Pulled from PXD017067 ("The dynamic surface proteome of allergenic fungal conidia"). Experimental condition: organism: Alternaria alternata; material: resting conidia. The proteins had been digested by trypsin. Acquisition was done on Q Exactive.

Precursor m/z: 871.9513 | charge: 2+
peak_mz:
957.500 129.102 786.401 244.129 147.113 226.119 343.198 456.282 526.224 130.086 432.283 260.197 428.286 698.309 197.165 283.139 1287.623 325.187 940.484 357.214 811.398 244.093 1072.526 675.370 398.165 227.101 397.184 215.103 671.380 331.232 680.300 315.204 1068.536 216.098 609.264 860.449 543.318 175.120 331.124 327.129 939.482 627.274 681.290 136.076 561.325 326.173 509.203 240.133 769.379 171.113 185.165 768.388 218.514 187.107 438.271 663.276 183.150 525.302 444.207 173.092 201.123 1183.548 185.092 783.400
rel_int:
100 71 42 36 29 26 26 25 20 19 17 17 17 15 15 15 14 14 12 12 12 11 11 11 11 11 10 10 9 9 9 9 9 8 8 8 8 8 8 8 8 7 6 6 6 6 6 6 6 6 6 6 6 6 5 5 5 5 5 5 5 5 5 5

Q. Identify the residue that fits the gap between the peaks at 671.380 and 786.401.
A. Between the peaks lies a gap of 115.021, matching aspartate (D), for which the residue mass is 115.027.

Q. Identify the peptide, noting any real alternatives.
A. {"KDVLSQDPGQNETAIK": "firm, 99%"}

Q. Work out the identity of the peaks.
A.
147.113 → y_1 +K
260.197 → y_2 +I
331.232 → y_3 +A
432.283 → y_4 +T
561.325 → y_5 +E
675.370 → y_6 +N
860.449 → y_8 +GQ
957.500 → y_9 +P
1072.526 → y_10 +D
1287.623 → y_12 +SQ
244.129 → b_2 +KD
343.198 → b_3 +V
456.282 → b_4 +L
543.318 → b_5 +S
671.380 → b_6 +Q
786.401 → b_7 +D
940.484 → b_9 +PG
1068.536 → b_10 +Q
129.102 → y_1-H2O
130.086 → y_1-NH3
939.482 → y_9-H2O
1183.548 → y_11-NH3
226.119 → b_2-H2O
227.101 → b_2-NH3
325.187 → b_3-H2O
326.173 → b_3-NH3
438.271 → b_4-H2O
525.302 → b_5-H2O
768.388 → b_7-H2O
769.379 → b_7-NH3
315.204 → a_3
428.286 → a_4
173.092 → int. TA
187.107 → int. DV-CO
201.123 → int. LS
215.103 → int. DV
216.098 → int. SQ
244.093 → int. QD
283.139 → int. PGQ
331.124 → int. SQD
397.184 → int. PGQN
398.165 → int. QDPG
444.207 → int. LSQD
526.224 → int. PGQNE
627.274 → int. PGQNET

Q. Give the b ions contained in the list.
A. b2, b3, b4, b5, b6, b7, b9 and b10.

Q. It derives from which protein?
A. PCI-domain-containing protein (AA0117_g4898, A0A177DBN7, Alternaria alternata), residues 29 to 44.

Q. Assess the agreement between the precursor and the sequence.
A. The mass error is +2.0 ppm, as the calculated m/z is 871.9496.

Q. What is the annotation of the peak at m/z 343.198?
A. mz=343.198; ion=b_3; description=the first 3 residues (KDV), charge 1+